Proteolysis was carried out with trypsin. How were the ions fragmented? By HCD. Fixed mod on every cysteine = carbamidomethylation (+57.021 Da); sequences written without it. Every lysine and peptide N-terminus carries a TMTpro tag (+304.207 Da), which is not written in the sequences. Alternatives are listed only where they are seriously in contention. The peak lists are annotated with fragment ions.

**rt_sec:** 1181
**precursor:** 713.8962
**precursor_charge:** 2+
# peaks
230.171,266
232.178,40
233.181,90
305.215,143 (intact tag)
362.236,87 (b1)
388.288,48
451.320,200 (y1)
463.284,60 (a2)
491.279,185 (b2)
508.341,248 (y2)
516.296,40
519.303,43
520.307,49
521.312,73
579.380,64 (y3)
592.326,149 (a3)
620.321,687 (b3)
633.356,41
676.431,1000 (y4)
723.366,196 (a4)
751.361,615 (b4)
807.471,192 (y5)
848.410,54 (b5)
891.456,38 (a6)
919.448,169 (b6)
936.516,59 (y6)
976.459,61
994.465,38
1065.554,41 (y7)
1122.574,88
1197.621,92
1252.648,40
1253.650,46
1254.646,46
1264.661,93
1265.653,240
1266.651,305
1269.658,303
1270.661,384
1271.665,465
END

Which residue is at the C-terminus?
Lysine (K).

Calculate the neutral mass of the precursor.
That works out to 1425.778 Da: (m/z − 1.00728) × 2.

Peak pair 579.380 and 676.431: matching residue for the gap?
Gap of 97.051 observed, consistent with residue mass 97.053 for proline (P).

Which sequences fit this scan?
{"GEEMPAGK": "99%"}

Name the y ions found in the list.
y1, y2, y3, y4, y5, y6 and y7.

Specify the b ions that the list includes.
b1, b2, b3, b4, b5 and b6.

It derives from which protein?
RNA exonuclease 4 (REXO4, Q9GZR2), residues 116 to 123.

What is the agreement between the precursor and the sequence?
-0.3 ppm, based on a calculated m/z of 713.8964.